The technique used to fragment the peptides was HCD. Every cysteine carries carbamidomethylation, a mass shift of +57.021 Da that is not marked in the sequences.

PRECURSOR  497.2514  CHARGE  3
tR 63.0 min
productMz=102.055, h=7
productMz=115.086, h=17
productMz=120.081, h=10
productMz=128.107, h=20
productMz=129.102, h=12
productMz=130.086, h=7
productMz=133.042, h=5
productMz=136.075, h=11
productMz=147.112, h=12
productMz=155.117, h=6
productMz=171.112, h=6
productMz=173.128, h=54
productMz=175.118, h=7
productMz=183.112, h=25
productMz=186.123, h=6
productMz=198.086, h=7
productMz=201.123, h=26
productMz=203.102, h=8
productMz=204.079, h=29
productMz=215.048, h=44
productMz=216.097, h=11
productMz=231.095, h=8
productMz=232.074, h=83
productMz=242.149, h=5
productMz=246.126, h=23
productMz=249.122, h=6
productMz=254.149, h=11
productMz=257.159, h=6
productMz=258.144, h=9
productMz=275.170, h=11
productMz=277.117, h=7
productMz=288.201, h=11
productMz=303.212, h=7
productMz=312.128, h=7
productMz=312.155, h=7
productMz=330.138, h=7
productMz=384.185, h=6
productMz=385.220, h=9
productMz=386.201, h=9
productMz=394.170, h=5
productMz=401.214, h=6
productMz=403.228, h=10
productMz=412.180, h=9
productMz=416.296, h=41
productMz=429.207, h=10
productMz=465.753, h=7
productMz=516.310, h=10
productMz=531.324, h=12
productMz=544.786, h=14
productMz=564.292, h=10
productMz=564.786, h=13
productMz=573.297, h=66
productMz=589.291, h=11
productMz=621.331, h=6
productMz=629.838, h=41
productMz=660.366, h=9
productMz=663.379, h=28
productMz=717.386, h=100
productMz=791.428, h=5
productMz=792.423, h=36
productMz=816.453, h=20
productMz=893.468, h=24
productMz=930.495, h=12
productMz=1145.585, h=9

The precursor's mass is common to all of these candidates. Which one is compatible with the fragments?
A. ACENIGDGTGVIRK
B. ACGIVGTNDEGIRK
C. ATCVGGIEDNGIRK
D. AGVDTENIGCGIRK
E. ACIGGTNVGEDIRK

Option E: ACIGGTNVGEDIRK. Matched ions (b and y): 5 for A, 7 for B, 3 for C, 3 for D and 14 for E.

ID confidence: secure, 99%
Fragment assignments:
* 102.055 = immonium E
* 129.102 = y1-H2O
* 130.086 = y1-NH3
* 133.042 = immonium C(cam)
* 147.112 = y1
* 171.112 = int(IG)
* 198.086 = int(TN-H2O)
* 204.079 = a2
* 216.097 = int(TN)
* 232.074 = b2
* 257.159 = y4-H2O^2
* 303.212 = y2
* 330.138 = int(GGTN)
* 385.220 = int(DIR)
* 416.296 = y3
* 465.753 = y8^2
* 531.324 = y4
* 544.786 = y10^2
* 564.292 = y11-H2O^2
* 564.786 = y11-NH3^2
* 573.297 = y11^2
* 621.331 = y12-NH3^2
* 629.838 = y12^2
* 660.366 = y5
* 717.386 = y6
* 816.453 = y7
* 930.495 = y8
* 1145.585 = y11